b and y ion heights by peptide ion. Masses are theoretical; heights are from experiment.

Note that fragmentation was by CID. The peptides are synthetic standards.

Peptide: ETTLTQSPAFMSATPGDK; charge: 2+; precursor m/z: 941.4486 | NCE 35
319.161 2 <y3>; 332.145 1 <b3>; 416.214 47 <y4>;
445.229 3 <b4>; 477.223 1 <y9^2>; 517.262 15 <y5>;
546.277 5 <b5>; 561.268 1 <y11^2>; 588.299 6 <y6>;
604.784 1 <y12^2>; 668.814 2 <y13^2>; 674.336 9 <b6>;
675.331 27 <y7>; 719.338 5 <y14^2>; 761.368 14 <b7>;
775.880 8 <y15^2>; 806.371 18 <y8>; 826.403 12 <y16^2>;
858.420 2 <b8>; 876.927 2 <y17^2>; 929.457 5 <b9>;
953.440 13 <y9>; 1024.477 3 <y10>; 1076.526 6 <b10>;
1121.530 100 <y11>; 1207.566 13 <b11>; 1208.562 92 <y12>;
1294.598 5 <b12>; 1336.620 34 <y13>; 1365.635 10 <b13>;
1437.668 41 <y14>; 1466.683 40 <b14>; 1550.752 2 <y15>;
1563.736 1 <b15>; 1620.757 1 <b16>; 1735.784 2 <b17>

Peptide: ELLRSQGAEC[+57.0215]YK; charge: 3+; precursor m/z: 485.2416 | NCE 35
147.113 2 <y1>; 235.607 1 <y3^2>; 243.134 2 <b2>;
300.128 7 <y4^2>; 300.179 7 <b5^2>; 310.176 9 <y2>;
335.647 12 <y5^2>; 356.218 3 <b3>; 364.158 40 <y6^2>;
364.208 40 <b6^2>; 428.187 5 <y7^2>; 428.238 5 <b8^2>;
470.207 12 <y3>; 471.703 45 <y8^2>; 492.759 1 <b9^2>;
512.319 1 <b4>; 549.753 40 <y9^2>; 572.774 1 <b10^2>;
599.249 65 <y4>; 599.351 65 <b5>; 606.296 25 <y10^2>;
654.306 1 <b11^2>; 662.838 1 <y11^2>; 670.286 16 <y5>;
727.308 100 <y6>; 727.410 100 <b6>; 784.431 1 <b7>;
855.367 1 <y7>; 855.468 1 <b8>; 942.399 2 <y8>

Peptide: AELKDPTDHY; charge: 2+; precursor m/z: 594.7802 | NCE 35
182.081 1 <y1>; 201.087 9 <b2>; 279.150 1 <b5^2>;
314.171 8 <b3>; 319.140 14 <y2>; 378.200 1 <b7^2>;
434.167 4 <y3>; 438.198 7 <y7^2>; 442.266 8 <b4>;
494.740 100 <y8^2>; 504.243 50 <b9^2>; 535.215 3 <y4>;
557.293 66 <b5>; 559.262 5 <y9^2>; 632.267 87 <y5>;
654.346 2 <b6>; 747.294 45 <y6>; 755.393 3 <b7>;
870.420 20 <b8>; 875.389 18 <y7>; 988.473 12 <y8>;
1007.479 2 <b9>

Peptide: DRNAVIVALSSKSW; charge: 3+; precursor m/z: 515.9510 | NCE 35
205.097 9 <y1>; 210.616 1 <y3^2>; 229.111 1 <b4^2>;
254.132 1 <y4^2>; 272.135 1 <b2>; 278.646 1 <b5^2>;
292.129 9 <y2>; 297.648 1 <y5^2>; 335.188 3 <b6^2>;
354.190 7 <y6^2>; 384.722 15 <b7^2>; 389.708 6 <y7^2>;
420.224 90 <y3>; 420.240 90 <b8^2>; 439.243 7 <y8^2>;
457.215 3 <b4>; 476.782 100 <b9^2>; 495.785 1 <y9^2>;
507.256 35 <y4>; 520.298 2 <b10^2>; 556.284 8 <b5>;
563.814 8 <b11^2>; 594.288 64 <y5>; 627.862 29 <b12^2>;
669.368 15 <b6>; 671.378 44 <b13^2>; 707.372 25 <y6>;
715.909 1 <y13^2>; 768.436 12 <b7>; 778.409 9 <y7>;
839.473 16 <b8>; 877.478 2 <y8>; 952.557 1 <b9>;
990.562 1 <y9>; 1039.589 1 <b10>; 1126.621 1 <b11>

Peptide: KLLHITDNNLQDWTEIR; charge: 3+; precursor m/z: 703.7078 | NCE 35
209.126 1 <y3^2>; 242.186 6 <b2>; 288.203 38 <y2>;
303.210 16 <b5^2>; 353.734 2 <b6^2>; 355.270 8 <b3>;
410.203 6 <y6^2>; 411.248 7 <b7^2>; 417.246 15 <y3>;
468.269 7 <b8^2>; 474.233 19 <y7^2>; 492.329 20 <b4>;
518.293 41 <y4>; 525.291 41 <b9^2>; 530.775 10 <y8^2>;
581.833 100 <b10^2>; 605.413 36 <b5>; 644.818 17 <y10^2>;
645.862 69 <b11^2>; 752.855 27 <y12^2>; 796.415 39 <b13^2>;
809.397 15 <y13^2>; 819.400 72 <y6>; 821.488 27 <b7>;
846.939 12 <b14^2>; 877.926 13 <y14^2>; 911.460 16 <b15^2>;
934.469 32 <y15^2>; 935.531 13 <b8>; 947.458 81 <y7>;
968.002 20 <b16^2>; 991.010 47 <y16^2>; 1049.574 15 <b9>;
1060.542 6 <y8>; 1162.658 14 <b10>; 1174.585 3 <y9>;
1290.716 2 <b11>; 1504.703 1 <y12>; 1692.870 1 <b14>;
1754.846 1 <y14>

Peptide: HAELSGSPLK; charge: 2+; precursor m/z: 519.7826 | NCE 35
147.113 1 <y1>; 209.103 40 <b2>; 251.155 1 <y5^2>;
260.197 2 <y2>; 294.671 1 <y6^2>; 298.145 1 <b6^2>;
338.146 9 <b3>; 341.661 3 <b7^2>; 351.213 1 <y7^2>;
357.250 11 <y3>; 390.188 6 <b8^2>; 444.282 4 <y4>;
446.730 2 <b9^2>; 451.230 9 <b4>; 451.253 9 <y9^2>;
501.303 25 <y5>; 538.262 4 <b5>; 588.335 18 <y6>;
595.283 4 <b6>; 682.315 32 <b7>; 701.419 31 <y7>;
779.368 3 <b8>; 830.462 100 <y8>; 892.452 25 <b9>;
901.499 59 <y9>